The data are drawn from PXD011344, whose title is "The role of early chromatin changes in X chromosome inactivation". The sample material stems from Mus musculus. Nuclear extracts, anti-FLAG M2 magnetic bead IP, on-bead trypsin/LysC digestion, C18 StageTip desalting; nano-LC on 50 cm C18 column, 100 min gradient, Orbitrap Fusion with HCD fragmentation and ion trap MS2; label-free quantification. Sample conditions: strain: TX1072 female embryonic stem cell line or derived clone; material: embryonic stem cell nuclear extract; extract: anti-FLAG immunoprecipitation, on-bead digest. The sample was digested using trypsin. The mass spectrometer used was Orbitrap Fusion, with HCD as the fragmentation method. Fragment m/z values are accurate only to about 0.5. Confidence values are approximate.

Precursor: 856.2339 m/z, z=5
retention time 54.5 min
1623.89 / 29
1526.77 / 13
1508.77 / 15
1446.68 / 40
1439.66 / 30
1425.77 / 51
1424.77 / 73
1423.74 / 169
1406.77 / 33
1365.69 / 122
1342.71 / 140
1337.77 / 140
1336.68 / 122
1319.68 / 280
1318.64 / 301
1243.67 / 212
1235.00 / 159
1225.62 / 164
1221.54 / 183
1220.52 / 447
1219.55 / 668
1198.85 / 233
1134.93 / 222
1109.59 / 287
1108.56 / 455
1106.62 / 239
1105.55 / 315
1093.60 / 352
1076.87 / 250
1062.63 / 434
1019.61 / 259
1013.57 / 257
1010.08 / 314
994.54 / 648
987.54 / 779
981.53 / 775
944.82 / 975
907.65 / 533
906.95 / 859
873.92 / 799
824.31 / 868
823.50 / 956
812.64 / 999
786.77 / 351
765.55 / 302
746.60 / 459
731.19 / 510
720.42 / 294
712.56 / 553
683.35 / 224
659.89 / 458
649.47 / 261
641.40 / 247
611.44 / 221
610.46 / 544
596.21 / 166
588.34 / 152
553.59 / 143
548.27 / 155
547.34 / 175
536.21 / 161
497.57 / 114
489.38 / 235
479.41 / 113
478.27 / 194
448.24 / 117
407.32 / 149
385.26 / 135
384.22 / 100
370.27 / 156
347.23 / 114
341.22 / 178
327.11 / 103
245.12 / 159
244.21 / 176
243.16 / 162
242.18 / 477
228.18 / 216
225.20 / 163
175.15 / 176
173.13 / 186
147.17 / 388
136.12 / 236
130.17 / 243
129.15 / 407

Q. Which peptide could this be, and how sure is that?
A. IQVHYYEDGNVQLVSHKDVQDSVTVSNEVQTTKEFIK 0.99

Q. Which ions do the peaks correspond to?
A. 129.15 is y1-H2O, 136.12 is immonium Y, 147.17 is y1, 225.20 is b2-NH3, 242.18 is b2, 341.22 is b3, 407.32 is y3, 478.27 is b4, 536.21 is y4, 547.34 is y9++, 553.59 is b9++, 610.46 is b10++, 641.40 is b5, 659.89 is b11++, 712.56 is y12++, 765.55 is y6, 812.64 is y14++, 823.50 is b21+++, 873.92 is y23+++ or b15++, 906.95 is y24+++, 944.82 is y25+++, 981.53 is b26+++ or y26-H2O+++, 987.54 is y26+++, 994.54 is y8, 1076.87 is y19++, 1093.60 is y9, 1105.55 is b9, 1106.62 is b9 13C, 1219.55 is b10, 1220.52 is b10 13C, 1225.62 is b21-H2O++, 1235.00 is b21++, 1318.64 is b11, 1336.68 is y11, 1406.77 is y12-NH3, 1423.74 is y12, 1424.77 is y12 13C, 1446.68 is b12, 1623.89 is y14

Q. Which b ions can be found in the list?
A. b2, b3, b4, b5, b9, b10, b11, b12 and b21.

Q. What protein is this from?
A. F-actin-capping protein subunit alpha-1 (Capza1, P47753), residues 194 to 230.

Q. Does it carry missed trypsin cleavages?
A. 2; cleavage was missed after K17 and K33.